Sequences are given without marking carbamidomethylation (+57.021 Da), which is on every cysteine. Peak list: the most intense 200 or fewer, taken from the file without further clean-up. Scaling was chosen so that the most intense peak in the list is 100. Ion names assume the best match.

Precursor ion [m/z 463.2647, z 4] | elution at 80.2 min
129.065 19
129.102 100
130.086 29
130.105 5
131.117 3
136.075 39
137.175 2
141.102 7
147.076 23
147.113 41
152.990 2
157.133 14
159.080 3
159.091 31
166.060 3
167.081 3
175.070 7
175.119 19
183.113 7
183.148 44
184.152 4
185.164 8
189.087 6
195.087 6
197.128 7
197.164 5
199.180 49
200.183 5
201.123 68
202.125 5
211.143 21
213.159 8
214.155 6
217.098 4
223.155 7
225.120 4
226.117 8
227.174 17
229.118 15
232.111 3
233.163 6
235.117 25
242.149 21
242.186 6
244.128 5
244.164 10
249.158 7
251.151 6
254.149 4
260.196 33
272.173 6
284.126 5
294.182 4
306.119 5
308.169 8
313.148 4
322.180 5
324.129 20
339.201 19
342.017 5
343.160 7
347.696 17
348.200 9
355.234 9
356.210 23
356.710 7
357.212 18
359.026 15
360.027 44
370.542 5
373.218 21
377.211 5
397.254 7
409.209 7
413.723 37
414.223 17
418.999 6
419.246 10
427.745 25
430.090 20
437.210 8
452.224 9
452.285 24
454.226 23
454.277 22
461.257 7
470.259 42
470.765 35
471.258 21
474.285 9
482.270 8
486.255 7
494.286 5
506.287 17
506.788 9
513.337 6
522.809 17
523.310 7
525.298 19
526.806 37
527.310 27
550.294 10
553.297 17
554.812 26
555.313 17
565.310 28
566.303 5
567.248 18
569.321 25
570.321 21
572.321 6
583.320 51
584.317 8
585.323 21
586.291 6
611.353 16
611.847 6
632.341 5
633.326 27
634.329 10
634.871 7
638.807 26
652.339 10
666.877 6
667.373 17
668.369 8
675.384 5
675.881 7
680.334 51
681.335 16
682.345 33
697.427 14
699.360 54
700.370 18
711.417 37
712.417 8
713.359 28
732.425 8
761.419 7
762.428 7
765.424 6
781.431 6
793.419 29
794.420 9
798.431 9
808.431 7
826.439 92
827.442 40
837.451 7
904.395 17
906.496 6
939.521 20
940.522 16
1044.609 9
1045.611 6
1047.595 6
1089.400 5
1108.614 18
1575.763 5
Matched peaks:
129.102 → y1-H2O+
130.086 → y1-NH3+
130.105 → y1-H2O+ isotope
147.113 → y1+
201.123 → a2+
202.125 → a2+ isotope
229.118 → b2+
242.186 → y2-H2O+
260.196 → y2+
306.119 → int EGH-H2O
308.169 → int GHI
324.129 → int EGH
339.201 → b3-H2O+
343.160 → int LDN
347.696 → y6-NH3++
348.200 → y6-NH3++ isotope
356.210 → y6++
356.710 → y6++ isotope
357.212 → int KLD
397.254 → y3+
413.723 → y7++
414.223 → y7++ isotope
437.210 → int EGHI
452.224 → int KEGH
452.285 → b4-H2O+
454.277 → y4+
461.257 → y8-H2O++
470.259 → y8++
470.765 → y8++ isotope
471.258 → int KLDN
486.255 → int LDKE
526.806 → y9++
527.310 → y9++ isotope
565.310 → y5-H2O+
583.320 → y5+
585.323 → b5+
682.345 → b6-NH3+
699.360 → b6+
700.370 → b6+ isotope
711.417 → y6+
712.417 → y6+ isotope
798.431 → b7+
808.431 → y7-H2O+
826.439 → y7+
827.442 → y7+ isotope
939.521 → y8+
940.522 → y8+ isotope
ID: DLKLDNVLLDKEGHIK
Match probability: 0.99
Precursor mass error: -0.7 ppm
Bonds covered: 12 of 15
Source protein: Protein kinase C (MEDL_32027, A0A8S3SD67)
Organism: Mytilus edulis
Precursor neutral mass: 1849.030 Da

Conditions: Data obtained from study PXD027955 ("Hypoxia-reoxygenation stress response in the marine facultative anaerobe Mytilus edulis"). Taxon: Mytilus edulis. The sample: material: digestive gland mitochondria; extract: phosphoprotein enrichment; treatment: normoxic control. The enzyme used for digestion was trypsin. What were the spectra measured on? Q Exactive.